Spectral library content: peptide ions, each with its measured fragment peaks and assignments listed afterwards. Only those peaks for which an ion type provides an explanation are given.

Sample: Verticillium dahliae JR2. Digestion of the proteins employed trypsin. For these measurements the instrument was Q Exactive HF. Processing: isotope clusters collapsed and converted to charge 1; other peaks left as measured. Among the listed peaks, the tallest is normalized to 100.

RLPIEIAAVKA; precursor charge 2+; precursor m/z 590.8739
84.045	4	imm E-H2O
84.081	33	imm K-NH3
86.097	41	imm L/I
102.056	2	imm E
112.088	2	imm R-NH3
143.118	3	AV-CO internal
171.113	3	AV internal
183.149	4	LP-CO internal
201.124	16	y2-NH3
211.145	4	LP internal
218.150	49	y2
228.171	13	VK internal
317.220	4	y3
388.256	4	y4
609.374	30	b5
722.456	45	b6
765.502	3	a7
793.493	30	b7
836.533	19	a8
864.531	100	b8
935.606	83	a9
963.599	100	b9
Est. probability: 99%

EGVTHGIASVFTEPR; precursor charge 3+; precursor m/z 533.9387
120.081	100	imm F
143.117	3	GI-CO internal
171.113	14	GI internal
173.128	3	VT-CO internal
175.119	20	y1
201.123	6	VT internal
203.103	6	TE-CO internal
221.127	5	FT-CO internal
231.096	3	TE internal
249.123	3	FT internal
255.146	22	y2-NH3
272.172	73	y2
369.176	4	b4-H2O
401.213	5	y3
502.262	52	y4
506.233	4	b5-H2O
563.256	13	b6-H2O
631.320	4	y5-H2O
649.332	82	y5
676.349	21	b7-H2O
694.352	4	b7
747.383	24	b8-H2O
765.383	6	b8
834.416	23	b9-H2O
835.435	18	y7
852.421	6	b9
Est. probability: 90%

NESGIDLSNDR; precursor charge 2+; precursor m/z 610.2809
86.097	40	imm L/I
87.056	20	a1
88.040	18	imm D
102.055	39	imm E
112.087	4	imm R-NH3
158.092	4	y1-NH3
173.128	3	LS-CO internal
175.119	67	y1
201.123	8	LS internal
216.098	97	a2
226.082	52	b2-H2O
227.064	22	b2-NH3
229.118	4	ID internal
244.093	100	b2
290.144	4	y2
313.114	12	b3-H2O
314.097	9	b3-NH3
331.125	17	b3
370.132	30	b4-H2O
373.171	4	SGID internal
387.162	3	y3-NH3
388.148	17	b4
404.186	14	y3
491.221	82	y4
604.305	61	y5
701.323	3	y6-H2O
719.332	74	y6
832.413	9	y7
889.438	32	y8
958.465	3	y9-H2O
976.471	38	y9
Est. probability: 99%

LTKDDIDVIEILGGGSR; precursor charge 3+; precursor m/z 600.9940
158.093	5	y1-NH3
175.120	6	y1
197.129	1	b2-H2O
213.160	1	VI internal
215.140	8	b2
243.135	8	IE internal
245.126	2	y2-NH3
273.652	1	y6^2
302.147	1	y3-NH3
319.173	1	y3
328.189	1	IDV internal
344.148	1	DDI internal
356.221	1	IEI internal
359.164	3	y4-NH3
376.194	11	y4
416.189	5	y5-NH3
433.216	100	y5
450.740	2	b8^2
459.172	1	DDID internal
529.277	1	y6-NH3
546.301	55	y6
571.797	1	b10^2
573.291	4	b5
659.385	25	y7
668.359	2	b6-H2O
733.392	2	b14-NH3^2
770.414	5	b15^2
788.426	38	y8
801.401	24	b7
882.457	5	b8-H2O
900.473	48	b8
1013.561	6	b9
1142.597	19	b10
Est. probability: 99%

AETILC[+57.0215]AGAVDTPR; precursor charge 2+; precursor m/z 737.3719
173.092	9	a2
175.119	4	y1
187.144	13	TI-CO internal
201.087	26	b2
213.087	4	ET-H2O internal
215.139	7	TI internal
231.098	1	ET internal
246.127	1	LC[+57.0215]-CO internal
255.146	2	y2-NH3
272.172	11	y2
274.122	4	LC[+57.0215] internal
284.125	44	b3-H2O
302.135	42	b3
328.222	2	TIL internal
345.160	2	LC[+57.0215]A internal
373.220	26	y3
387.221	5	a4
397.209	22	b4-H2O
415.218	8	b4
470.239	2	y4-H2O
488.247	9	y4
500.305	2	a5
510.293	2	b5-H2O
528.304	2	b5
587.313	9	y5
658.352	8	y6
715.376	50	y7
786.412	51	y8
946.443	100	y9
1042.503	3	y10-NH3
1059.525	88	y10
1172.607	8	y11
Est. probability: 99%

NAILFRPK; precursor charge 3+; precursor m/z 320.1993
70.066	5	imm P
84.082	10	imm K-NH3
86.097	66	imm L/I
87.056	10	a1
120.081	9	imm F
129.103	7	y1-H2O
130.087	4	y1-NH3
147.113	4	y1
157.134	12	AI-CO internal
158.093	9	a2
169.061	10	b2-NH3
185.129	3	AI internal
186.088	2	b2
199.181	7	IL-CO internal
226.155	2	y2-H2O
227.138	1	y2-NH3
227.176	1	IL internal
244.166	9	y2
304.177	8	FR internal
382.257	1	y3-H2O
383.243	2	y3-NH3
400.267	13	y3
417.261	6	LFR internal
529.325	2	y4-H2O
547.336	100	y4
643.387	2	y5-NH3
660.420	66	y5
Est. probability: 99%